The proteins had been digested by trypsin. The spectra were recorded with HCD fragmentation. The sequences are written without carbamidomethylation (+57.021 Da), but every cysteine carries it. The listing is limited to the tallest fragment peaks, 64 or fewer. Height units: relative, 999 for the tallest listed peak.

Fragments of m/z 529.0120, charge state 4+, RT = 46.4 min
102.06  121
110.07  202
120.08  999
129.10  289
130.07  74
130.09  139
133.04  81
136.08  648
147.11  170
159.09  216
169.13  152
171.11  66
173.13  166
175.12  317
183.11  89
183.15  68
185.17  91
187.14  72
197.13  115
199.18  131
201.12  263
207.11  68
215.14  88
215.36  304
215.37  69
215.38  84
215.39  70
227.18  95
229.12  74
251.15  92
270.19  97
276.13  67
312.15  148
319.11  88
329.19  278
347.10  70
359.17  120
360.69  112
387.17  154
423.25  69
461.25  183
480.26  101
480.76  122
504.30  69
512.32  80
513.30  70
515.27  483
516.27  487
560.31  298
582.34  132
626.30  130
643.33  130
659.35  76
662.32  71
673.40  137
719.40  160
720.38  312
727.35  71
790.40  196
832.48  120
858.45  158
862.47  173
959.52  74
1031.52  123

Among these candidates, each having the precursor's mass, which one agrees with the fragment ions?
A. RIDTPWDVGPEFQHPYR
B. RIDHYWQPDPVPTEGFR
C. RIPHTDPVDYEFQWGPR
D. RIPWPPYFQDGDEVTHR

C

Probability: 99%
Annotation: 120.08: imm. F, 136.08: imm. Y, 516.27: b9++, 515.27: y4, 175.12: y1, 720.38: b6, 329.19: y3, 159.09: imm. W, 110.07: imm. H, 790.40: y6, 169.13: int PV-CO, 626.30: y5-NH3, 643.33: y5, 1031.52: b9, 102.06: imm. E, 197.13: int PV, 360.69: b6++, 270.19: b2, 662.32: b11++, 504.30: b4, 276.13: int FQ